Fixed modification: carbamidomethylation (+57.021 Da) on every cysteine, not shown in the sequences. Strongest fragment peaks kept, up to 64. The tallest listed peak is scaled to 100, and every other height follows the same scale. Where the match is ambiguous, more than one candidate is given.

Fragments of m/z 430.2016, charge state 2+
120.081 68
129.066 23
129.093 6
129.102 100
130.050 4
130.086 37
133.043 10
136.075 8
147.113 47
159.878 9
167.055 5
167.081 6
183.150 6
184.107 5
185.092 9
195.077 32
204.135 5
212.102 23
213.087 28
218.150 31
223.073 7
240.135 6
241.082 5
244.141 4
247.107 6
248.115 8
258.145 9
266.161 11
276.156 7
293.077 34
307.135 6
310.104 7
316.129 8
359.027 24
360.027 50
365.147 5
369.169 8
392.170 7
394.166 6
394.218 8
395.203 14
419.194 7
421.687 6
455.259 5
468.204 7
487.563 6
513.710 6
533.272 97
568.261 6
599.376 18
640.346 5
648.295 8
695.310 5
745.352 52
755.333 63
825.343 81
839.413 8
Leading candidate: NPDPW(+31.99)AK (90%)
Modifications: dioxidation on W5; Calculated monoisotopic mass: 858.3872 Da; Precursor mass error: +1.7 ppm; Bonds covered: 5 of 6; Source protein: Serotransferrin (TF, P02787); Position in protein: 565-571; Measured neutral mass: 858.389 Da
Ion assignments: y1 147.113 | y2 218.150 | y4 533.272 | y5 648.295 | y6 745.352 | b2 212.102 | y1-H2O 129.102 | y1-NH3 130.086 | y3-NH3 419.194 | b2-NH3 195.077 | b3-NH3 310.104 | a2 184.107 | parent-NH3 2+ 421.687

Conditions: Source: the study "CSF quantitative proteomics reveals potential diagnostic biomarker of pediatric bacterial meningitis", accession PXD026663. Biological source: Homo sapiens. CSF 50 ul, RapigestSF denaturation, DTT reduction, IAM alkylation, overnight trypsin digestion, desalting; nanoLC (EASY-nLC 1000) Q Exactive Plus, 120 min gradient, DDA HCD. Sample details: material: cerebrospinal fluid. The digesting enzyme was trypsin. The peak lists were processed by MaxQuant, which moves fragments of known charge to their 1+ m/z.